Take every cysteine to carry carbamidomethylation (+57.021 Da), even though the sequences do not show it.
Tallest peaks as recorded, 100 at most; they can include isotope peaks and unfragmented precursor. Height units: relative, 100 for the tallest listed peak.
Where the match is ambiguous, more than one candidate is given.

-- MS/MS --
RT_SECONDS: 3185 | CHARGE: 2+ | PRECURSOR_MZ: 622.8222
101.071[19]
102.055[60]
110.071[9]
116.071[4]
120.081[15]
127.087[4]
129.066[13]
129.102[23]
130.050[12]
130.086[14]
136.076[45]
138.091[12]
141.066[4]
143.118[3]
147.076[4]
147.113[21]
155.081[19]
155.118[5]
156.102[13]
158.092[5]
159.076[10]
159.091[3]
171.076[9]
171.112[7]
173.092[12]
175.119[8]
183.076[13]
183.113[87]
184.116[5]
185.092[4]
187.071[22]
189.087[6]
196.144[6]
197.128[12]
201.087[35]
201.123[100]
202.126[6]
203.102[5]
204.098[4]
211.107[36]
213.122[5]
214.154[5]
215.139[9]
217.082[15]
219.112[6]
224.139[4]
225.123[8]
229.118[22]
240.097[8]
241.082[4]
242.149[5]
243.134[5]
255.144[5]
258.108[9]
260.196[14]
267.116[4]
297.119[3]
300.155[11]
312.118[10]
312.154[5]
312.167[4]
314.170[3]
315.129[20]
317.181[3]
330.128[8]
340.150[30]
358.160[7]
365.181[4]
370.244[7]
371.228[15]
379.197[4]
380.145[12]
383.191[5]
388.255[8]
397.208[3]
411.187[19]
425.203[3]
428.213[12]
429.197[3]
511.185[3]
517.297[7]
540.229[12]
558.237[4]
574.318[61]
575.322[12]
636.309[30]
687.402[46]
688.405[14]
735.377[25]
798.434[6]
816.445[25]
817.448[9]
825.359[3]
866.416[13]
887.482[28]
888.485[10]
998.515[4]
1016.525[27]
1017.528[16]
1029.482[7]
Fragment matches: 147.11 y(1), 260.20 y(2), 388.26 y(3), 517.30 y(4), 574.32 y(5), 687.40 y(6), 816.45 y(7), 887.48 y(8), 1016.53 y(9), 229.12 b(2), 358.16 b(3), 429.20 b(4), 558.24 b(5), 129.10 y(1)-H2O, 130.09 y(1)-NH3, 370.24 y(3)-H2O, 371.23 y(3)-NH3, 798.43 y(7)-H2O, 998.52 y(9)-H2O, 211.11 b(2)-H2O, 340.15 b(3)-H2O, 411.19 b(4)-H2O, 540.23 b(5)-H2O, 102.06 a(1), 201.12 a(2), 143.12 int(LG-CO), 159.08 int(GE-CO), 171.11 int(LG), 173.09 int(EA-CO), 183.08 int(EA-H2O), 187.07 int(GE), 201.09 int(EA), 214.15 int(QL-CO), 215.14 int(EL-CO), 225.12 int(EL-H2O), 240.10 int(EQ-H2O), 242.15 int(QL), 243.13 int(EL), 258.11 int(EQ), 297.12 int(GEQ-H2O), 300.16 int(VEA), 312.12 int(EAE-H2O), 314.17 int(AEL), 315.13 int(GEQ), 330.13 int(EAE), 428.21 int(LGEQ), 101.07 immonium Q, 202.13 a(2) 13C, 575.32 y(5) 13C, 688.41 y(6) 13C, 817.45 y(7) 13C, 888.49 y(8) 13C, 1017.53 y(9) 13C
Top hit: EVEAELGEQLK [0.99]
Modified residues: none
Error: +0.2 ppm
Explained intensity: 65%
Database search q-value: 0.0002
Order not fixed by the main ion series: E1-V2

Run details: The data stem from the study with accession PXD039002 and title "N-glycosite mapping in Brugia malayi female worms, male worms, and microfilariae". Derived from Brugia malayi. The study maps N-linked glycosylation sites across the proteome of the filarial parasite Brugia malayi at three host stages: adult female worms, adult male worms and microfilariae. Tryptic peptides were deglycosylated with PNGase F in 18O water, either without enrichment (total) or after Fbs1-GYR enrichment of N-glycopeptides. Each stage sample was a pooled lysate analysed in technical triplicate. Sample conditions: material: microfilariae; time: microfilariae; treatment: PNGase F deglycosylation in 18O water; extract: total tryptic peptides (no enrichment). Protease used: trypsin. Acquired on Q Exactive with HCD.